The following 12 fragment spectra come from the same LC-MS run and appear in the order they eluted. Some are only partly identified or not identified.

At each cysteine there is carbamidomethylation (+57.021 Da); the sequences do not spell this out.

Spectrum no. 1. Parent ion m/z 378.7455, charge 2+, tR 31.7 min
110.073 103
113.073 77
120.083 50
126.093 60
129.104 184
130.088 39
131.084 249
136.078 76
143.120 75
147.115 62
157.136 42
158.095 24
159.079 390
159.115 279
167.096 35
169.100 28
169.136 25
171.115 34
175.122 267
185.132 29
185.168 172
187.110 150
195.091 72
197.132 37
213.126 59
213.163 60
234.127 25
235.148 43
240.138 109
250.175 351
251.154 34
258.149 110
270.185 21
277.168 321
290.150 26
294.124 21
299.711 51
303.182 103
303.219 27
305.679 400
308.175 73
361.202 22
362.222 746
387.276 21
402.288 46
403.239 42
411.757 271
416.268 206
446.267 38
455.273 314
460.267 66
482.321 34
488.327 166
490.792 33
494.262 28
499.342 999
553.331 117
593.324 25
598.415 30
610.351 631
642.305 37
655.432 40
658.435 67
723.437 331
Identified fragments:
175.122,y(1)
303.219,y(2)
402.288,y(3)
499.342,y(4)
250.175,y(4) 2+
598.415,y(5)
299.711,y(5) 2+
655.432,y(6)
159.079,b(2)
258.149,b(3)
158.095,y(1)-NH3
482.321,y(4)-NH3
240.138,b(3)-H2O
131.084,a(2)
Leading candidate: TGVPVKR (99%)
Elemental formula: C33H61N11O9; From protein: Chaperone protein ClpB (clpB, A0A2X0QM83)

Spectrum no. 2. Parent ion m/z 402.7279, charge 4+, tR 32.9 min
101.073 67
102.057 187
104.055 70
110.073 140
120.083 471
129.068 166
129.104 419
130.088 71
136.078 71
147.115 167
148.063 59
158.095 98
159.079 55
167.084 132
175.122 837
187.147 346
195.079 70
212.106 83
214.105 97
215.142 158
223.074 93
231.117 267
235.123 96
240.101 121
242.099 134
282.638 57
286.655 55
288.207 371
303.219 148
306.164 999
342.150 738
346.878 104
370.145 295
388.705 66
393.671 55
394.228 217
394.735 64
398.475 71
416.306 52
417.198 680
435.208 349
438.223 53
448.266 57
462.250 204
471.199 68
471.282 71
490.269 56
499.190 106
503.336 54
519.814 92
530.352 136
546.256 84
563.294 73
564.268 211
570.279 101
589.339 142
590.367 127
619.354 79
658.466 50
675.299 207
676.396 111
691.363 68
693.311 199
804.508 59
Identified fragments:
175.122,y(1)
303.219,y(2)
416.306,y(3)
503.336,y(4)
590.367,y(5)
804.508,y(7)
471.282,y(8) 2+
519.814,y(9) 2+
346.878,y(9) 3+
570.279,b(5)
158.095,y(1)-NH3
242.099,b(2)-H2O
438.223,b(4)-H2O
101.073,a(1)
398.475,parent-NH3 4+
104.055,imm. M
110.073,imm. H
Leading candidate: QMIT[Dehydrated]NPHTISSIKR (85%) or something unlisted (15%)
Elemental formula: C69H118N22O20S; From protein: Chaperone protein DnaK (dnaK, A0A1D2KP24)

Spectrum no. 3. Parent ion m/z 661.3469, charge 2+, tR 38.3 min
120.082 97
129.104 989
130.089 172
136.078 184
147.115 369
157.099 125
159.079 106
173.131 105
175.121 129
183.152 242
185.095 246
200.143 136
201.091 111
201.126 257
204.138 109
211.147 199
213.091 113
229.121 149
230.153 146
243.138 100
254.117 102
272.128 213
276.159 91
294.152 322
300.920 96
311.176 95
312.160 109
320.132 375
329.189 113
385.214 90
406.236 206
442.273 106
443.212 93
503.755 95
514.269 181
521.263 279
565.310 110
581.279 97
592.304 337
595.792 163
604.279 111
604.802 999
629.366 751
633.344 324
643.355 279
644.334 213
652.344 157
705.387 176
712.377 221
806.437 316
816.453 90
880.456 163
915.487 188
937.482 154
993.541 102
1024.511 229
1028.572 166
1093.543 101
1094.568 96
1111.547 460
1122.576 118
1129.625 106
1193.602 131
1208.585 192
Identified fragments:
147.115,y(1)
406.236,y(4)
521.263,y(5)
592.304,y(6)
705.387,y(7)
806.437,y(8)
937.482,y(9)
1024.511,y(10)
1111.547,y(11)
604.802,y(12) 2+
211.147,b(2)
385.214,b(4)
129.104,y(1)-H2O
130.089,y(1)-NH3
230.153,y(2)-H2O
503.755,y(10)-H2O 2+
1093.543,y(11)-H2O
712.377,b(7)-H2O
183.152,a(2)
652.344,parent-H2O 2+
254.117,int. PSS-H2O
272.128,int. PSS
320.132,int. SMT
Leading candidate: IPSSMTIAN[Deamidated]GTTK (99%)
Elemental formula: C55H96N14O21S; From protein: asparagine synthase (glutamine-hydrolyzing) (asnB, A0A1D2LRT6)

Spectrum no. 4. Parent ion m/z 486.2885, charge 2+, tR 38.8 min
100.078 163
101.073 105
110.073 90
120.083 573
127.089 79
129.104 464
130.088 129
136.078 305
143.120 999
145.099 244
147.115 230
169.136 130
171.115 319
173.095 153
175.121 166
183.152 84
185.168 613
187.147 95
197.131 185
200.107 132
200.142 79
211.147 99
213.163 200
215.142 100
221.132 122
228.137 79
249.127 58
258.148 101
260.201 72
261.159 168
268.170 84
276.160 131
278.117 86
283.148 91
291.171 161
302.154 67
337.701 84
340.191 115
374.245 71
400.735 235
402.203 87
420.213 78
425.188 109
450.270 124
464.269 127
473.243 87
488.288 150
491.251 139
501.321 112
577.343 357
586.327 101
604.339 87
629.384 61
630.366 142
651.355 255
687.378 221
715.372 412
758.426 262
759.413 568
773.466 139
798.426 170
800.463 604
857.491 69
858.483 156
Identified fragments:
175.121,y(1)
501.321,y(4)
630.366,y(5)
759.413,y(6)
858.483,y(7)
213.163,b(2)
185.168,a(2)
Leading candidate: IVEQ[Deamidated]LNVR (80%) or something unlisted (20%)

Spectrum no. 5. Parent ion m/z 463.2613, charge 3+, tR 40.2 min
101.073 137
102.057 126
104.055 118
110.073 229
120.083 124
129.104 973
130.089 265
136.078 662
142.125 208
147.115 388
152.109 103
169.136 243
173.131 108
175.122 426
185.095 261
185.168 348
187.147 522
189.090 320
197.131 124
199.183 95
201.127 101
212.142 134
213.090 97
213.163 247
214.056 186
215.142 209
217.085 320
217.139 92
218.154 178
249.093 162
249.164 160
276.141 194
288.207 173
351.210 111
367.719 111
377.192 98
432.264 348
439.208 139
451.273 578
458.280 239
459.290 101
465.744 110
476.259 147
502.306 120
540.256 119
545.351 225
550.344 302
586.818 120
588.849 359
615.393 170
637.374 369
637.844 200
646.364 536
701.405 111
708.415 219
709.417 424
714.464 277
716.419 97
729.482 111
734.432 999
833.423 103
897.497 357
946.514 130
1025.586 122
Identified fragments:
175.122,y(1)
288.207,y(2)
451.273,y(3)
550.344,y(4)
637.374,y(5)
734.432,y(6)
367.719,y(6) 2+
897.497,y(7)
1025.586,y(8)
586.818,y(9) 2+
215.142,b(2)
716.419,y(6)-H2O
197.131,b(2)-H2O
187.147,a(2)
377.192,int. TM[Oxidation]K
439.208,int. M[Oxidation]KY
476.259,int. KYPS
540.256,int. TM[Oxidation]KY
104.055,imm. M
136.078,imm. Y
Leading candidate: LTM[Oxidation]KYPSVYLR isolated at M+1 (99%)
Elemental formula: C64H103N15O17S; From protein: Fe-S cluster assembly protein SufB (sufB, A0A1D2KL64)

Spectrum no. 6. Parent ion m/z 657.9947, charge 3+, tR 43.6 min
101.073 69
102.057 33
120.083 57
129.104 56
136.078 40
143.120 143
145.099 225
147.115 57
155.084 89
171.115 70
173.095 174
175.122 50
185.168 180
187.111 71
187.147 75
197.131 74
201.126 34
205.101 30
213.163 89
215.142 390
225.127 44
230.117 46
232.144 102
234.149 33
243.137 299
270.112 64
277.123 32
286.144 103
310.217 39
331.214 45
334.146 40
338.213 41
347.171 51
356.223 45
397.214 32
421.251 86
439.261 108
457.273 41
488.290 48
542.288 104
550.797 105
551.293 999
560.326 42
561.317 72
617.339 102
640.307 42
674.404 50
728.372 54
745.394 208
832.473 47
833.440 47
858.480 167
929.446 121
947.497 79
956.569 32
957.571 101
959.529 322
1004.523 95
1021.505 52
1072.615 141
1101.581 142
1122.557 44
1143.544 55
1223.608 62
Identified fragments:
147.115,y(1)
234.149,y(2)
397.214,y(3)
1021.505,y(9)
1122.557,y(10)
1223.608,y(11)
173.095,b(2)
129.104,y(1)-H2O
155.084,b(2)-H2O
145.099,a(2)
102.057,imm. E
120.083,imm. F
136.078,imm. Y
Leading candidate: TAEGFEITTSTGEIHYSK isolated at M+1 (90%)
Elemental formula: C86H131N21O32; From protein: Ferredoxin--NADP reductase (BTBSAS_10012, A0A1D2KSF8)

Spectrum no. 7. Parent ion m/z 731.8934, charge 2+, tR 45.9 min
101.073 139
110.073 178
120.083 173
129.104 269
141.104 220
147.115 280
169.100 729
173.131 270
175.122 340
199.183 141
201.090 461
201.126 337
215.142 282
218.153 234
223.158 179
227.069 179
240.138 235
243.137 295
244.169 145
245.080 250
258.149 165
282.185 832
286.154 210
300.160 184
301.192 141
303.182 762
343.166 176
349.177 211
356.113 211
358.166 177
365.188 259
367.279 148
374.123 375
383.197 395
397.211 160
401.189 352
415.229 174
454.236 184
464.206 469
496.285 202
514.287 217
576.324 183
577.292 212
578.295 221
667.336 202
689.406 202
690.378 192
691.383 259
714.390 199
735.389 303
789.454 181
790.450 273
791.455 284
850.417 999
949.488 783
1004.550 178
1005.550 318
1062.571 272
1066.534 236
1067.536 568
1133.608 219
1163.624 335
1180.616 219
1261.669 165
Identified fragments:
175.122,y(1)
735.389,y(6)
850.417,y(7)
949.488,y(8)
1062.571,y(9)
1163.624,y(10)
201.090,b(2)
300.160,b(3)
383.197,b(4)-H2O
496.285,b(5)-H2O
Leading candidate: EAVTLVN[Deamidated]SVNPYR (98%)
Elemental formula: C64H103N17O22

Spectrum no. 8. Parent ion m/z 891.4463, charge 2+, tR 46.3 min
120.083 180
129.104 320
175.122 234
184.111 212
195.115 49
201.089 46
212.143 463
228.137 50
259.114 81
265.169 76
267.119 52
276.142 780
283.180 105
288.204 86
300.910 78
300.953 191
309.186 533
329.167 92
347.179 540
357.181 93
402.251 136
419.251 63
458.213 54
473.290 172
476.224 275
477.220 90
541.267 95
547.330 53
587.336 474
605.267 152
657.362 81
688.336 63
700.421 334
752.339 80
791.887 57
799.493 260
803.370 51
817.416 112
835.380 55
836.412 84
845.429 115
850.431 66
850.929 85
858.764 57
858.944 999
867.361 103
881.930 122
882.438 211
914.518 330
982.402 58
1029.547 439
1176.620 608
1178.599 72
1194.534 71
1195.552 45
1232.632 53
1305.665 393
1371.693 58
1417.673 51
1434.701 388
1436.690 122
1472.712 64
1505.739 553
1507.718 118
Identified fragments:
175.122,y(1)
288.204,y(2)
402.251,y(3)
473.290,y(4)
587.336,y(5)
700.421,y(6)
799.493,y(7)
914.518,y(8)
1029.547,y(9)
1176.620,y(10)
1305.665,y(11)
1434.701,y(12)
1505.739,y(13)
817.416,y(14) 2+
276.142,b(2)
347.179,b(3)
476.224,b(4)
605.267,b(5)
752.339,b(6)
867.361,b(7)
982.402,b(8)
1194.534,b(10)
1417.673,y(12)-NH3
212.143,b(2)-CH4SO
259.114,b(2)-NH3
283.180,b(3)-CH4SO
329.167,b(3)-H2O
458.213,b(4)-H2O
541.267,b(5)-CH4SO
688.336,b(6)-CH4SO
803.370,b(7)-CH4SO
858.944,parent-CH4SO 2+
881.930,parent-H2O 2+
882.438,parent-NH3 2+
201.089,int. AE
228.137,int. IN
120.083,imm. F
Leading candidate: M[Oxidation]KAEEFDDVINANLR isolated at M+1 (99%)
Elemental formula: C75H121N21O27S; From protein: 3-oxoacyl-[acyl-carrier-protein] reductase (fabG, A0A1D2K7E9)

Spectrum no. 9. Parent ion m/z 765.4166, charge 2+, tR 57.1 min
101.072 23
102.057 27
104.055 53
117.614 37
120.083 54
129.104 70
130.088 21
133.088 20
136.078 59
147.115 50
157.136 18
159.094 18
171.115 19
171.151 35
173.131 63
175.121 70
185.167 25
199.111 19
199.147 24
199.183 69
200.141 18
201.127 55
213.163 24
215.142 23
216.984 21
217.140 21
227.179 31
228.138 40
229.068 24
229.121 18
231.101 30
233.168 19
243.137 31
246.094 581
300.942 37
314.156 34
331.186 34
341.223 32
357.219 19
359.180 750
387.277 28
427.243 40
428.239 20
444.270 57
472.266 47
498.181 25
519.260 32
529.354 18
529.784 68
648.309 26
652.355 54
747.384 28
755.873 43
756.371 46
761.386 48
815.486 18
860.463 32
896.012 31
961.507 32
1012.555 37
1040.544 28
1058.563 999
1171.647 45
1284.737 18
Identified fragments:
175.121,y(1)
519.260,y(4)
648.309,y(5)
761.386,y(6)
860.463,y(7)
961.507,y(8)
1058.563,y(9)
529.784,y(9) 2+
1171.647,y(10)
1284.737,y(11)
246.094,b(2)
359.180,b(3)
472.266,b(4)
1040.544,y(9)-H2O
229.068,b(2)-NH3
652.355,b(6)-H2O
331.186,a(3)
444.270,a(4)
171.115,int. PT-CO
173.131,int. TV-CO
185.167,int. VI-CO
199.111,int. PT
199.183,int. LI-CO
200.141,int. NL-CO
201.127,int. TV
213.163,int. VI
215.142,int. IE-CO
227.179,int. LI
228.138,int. NL
243.137,int. IE
341.223,int. NLI
101.072,imm. Q
102.057,imm. E
104.055,imm. M
Leading candidate: MNLIPTVIEQTS[Formyl]R (60%) or MNLIPTVIEQT[Formyl]SR (30%)
From protein: ATP-dependent Clp protease proteolytic subunit (clpP, A0A1D2LGV8)

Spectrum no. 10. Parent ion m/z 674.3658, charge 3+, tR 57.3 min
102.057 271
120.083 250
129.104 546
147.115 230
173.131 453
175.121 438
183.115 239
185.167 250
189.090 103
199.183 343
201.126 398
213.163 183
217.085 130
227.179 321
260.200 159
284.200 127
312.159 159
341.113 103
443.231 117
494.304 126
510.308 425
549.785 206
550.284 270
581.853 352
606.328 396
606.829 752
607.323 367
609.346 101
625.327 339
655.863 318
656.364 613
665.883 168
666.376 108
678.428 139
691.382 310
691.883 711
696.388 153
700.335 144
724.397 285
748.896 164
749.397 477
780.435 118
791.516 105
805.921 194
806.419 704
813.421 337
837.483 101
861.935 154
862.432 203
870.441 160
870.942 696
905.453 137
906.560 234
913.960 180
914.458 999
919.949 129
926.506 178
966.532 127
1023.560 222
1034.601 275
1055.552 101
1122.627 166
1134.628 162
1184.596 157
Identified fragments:
147.115,y(1)
260.200,y(2)
625.327,y(5)
724.397,y(6)
837.483,y(7)
966.532,y(8)
700.335,b(6)
813.421,b(7)
926.506,b(8)
1055.552,b(9)
1184.596,b(10)
129.104,y(1)-H2O
102.057,imm. E
Leading candidate: GLERDEIIEELVN[Deamidated]SYLK (90%)
Elemental formula: C89H145N21O32

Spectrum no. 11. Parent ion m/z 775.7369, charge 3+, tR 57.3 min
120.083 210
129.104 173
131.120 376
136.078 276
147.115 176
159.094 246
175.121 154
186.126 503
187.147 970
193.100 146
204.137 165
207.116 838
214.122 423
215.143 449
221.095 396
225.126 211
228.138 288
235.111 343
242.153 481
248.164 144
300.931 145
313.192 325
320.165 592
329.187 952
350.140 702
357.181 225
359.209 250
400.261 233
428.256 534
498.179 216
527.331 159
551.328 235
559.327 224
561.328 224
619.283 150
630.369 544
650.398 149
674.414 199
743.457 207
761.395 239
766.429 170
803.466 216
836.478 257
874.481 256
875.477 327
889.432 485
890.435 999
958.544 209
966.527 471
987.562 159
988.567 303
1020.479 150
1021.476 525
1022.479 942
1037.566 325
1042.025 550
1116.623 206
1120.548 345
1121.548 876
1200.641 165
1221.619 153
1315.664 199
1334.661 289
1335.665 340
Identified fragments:
147.115,y(1)
551.328,y(4)
650.398,y(5)
836.478,y(6)
1042.025,y(16) 2+
242.153,b(2)
357.181,b(3)
129.104,y(1)-H2O
225.126,b(2)-NH3
329.187,a(3)
120.083,imm. F
136.078,imm. Y
159.094,imm. W
Leading candidate: LQDLEQERDDFVWVYQLK isolated at M+1 (90%)
Elemental formula: C106H158N26O33

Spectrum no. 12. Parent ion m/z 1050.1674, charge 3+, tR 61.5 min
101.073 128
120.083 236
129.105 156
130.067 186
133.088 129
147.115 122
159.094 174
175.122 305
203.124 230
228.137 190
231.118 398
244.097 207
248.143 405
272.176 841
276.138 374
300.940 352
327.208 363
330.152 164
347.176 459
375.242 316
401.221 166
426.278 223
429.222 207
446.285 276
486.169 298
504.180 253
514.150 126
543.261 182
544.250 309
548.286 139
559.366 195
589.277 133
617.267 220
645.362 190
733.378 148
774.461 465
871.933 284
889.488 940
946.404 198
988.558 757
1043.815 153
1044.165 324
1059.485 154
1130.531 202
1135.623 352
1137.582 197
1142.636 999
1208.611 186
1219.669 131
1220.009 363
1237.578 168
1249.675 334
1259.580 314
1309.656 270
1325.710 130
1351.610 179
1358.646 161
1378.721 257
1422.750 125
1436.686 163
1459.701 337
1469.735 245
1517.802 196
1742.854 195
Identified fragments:
175.122,y(1)
375.242,y(3)
446.285,y(4)
559.366,y(5)
774.461,y(7)
889.488,y(8)
988.558,y(9)
1135.623,y(10)
1249.675,y(11)
1378.721,y(12)
1237.578,y(21) 2+
1436.686,y(25) 2+
276.138,b(2)
347.176,b(3)
1351.610,b(23) 2+
330.152,b(3)-NH3
429.222,b(4)-NH3
543.261,b(5)-H2O
544.250,b(5)-NH3
101.073,a(1)
248.143,a(2)
1044.165,parent-NH3 3+
120.083,imm. F
159.094,imm. W
Leading candidate: QFAVDICGCKGDWTMENFVDSQIASIR isolated at M+1 (90%)
Elemental formula: C135H207N37O44S3; From protein: GMP synthase [glutamine-hydrolyzing] (guaA, A0A1D2LS55)

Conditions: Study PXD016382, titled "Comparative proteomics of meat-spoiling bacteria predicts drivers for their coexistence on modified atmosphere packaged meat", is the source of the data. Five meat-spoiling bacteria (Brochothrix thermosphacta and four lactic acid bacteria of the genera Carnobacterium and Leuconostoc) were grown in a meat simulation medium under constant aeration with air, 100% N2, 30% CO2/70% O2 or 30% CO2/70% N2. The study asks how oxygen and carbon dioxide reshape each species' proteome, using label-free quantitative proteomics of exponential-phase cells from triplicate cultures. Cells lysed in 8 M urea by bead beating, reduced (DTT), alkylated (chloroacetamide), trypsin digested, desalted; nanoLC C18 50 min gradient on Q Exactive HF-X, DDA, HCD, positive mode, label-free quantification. Recorded for this sample: material: bacterial cells; medium: meat simulation medium; time: exponential growth phase. The protein sample was treated with trypsin for digestion. The peptide ions were fragmented by HCD; the mass spectrometer was Q Exactive HF-X.